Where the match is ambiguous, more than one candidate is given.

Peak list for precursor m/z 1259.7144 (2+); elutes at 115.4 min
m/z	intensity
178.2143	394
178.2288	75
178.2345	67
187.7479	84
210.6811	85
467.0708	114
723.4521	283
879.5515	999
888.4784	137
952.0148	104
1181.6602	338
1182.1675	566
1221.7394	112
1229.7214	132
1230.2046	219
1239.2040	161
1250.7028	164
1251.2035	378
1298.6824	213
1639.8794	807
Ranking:
#1 NVFIIGATNRPDIIDPAILRPGR - 60%
Neutral mass: 2517.414 Da
Peak annotations: y8 = 879.5515, b18-H2O²⁺ = 952.0148, prec-H2O²⁺ = 1250.7028, prec-NH3²⁺ = 1251.2035, b12 = 1298.6824, b15 = 1639.8794

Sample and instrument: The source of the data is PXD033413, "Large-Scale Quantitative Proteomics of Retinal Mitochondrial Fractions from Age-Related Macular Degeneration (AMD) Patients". In terms of species, the sample is from Homo sapiens. Digestion enzyme: trypsin. Instrument of acquisition: Orbitrap Fusion Lumos.